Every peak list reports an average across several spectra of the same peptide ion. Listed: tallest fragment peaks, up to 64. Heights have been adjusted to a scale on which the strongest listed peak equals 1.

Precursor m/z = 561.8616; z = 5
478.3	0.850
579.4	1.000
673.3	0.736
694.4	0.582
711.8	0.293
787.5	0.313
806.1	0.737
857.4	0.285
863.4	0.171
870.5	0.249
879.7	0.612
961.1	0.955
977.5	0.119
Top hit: AADPNGFLVYFSDHGEEVYDTPPHK [high]
Modifications: none | Calculated monoisotopic mass: 2804.2718 Da | Share of listed intensity explained: 96% | Order taken from the database: A1-F7, L8-V9, S12-V18, P22-K25
Fragment ions:
478.3	0.850 "y4"
579.4	1.000 "y5"
673.3	0.736 "b7"
694.4	0.582 "y6"
711.8	0.293 "y18+++"
787.5	0.313 "b15-H2O++"
806.1	0.737 "y14++"
857.4	0.285 "y7"
863.4	0.171 "unknown"
870.5	0.249 "y15-H2O++"
879.7	0.612 "y15++"
961.1	0.955 "y16++"
977.5	0.119 "unknown"

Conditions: The biological source of the sample is Escherichia coli. Spectra were acquired by HCD fragmentation. Fragment masses are of low resolution, good to about 0.5 m/z.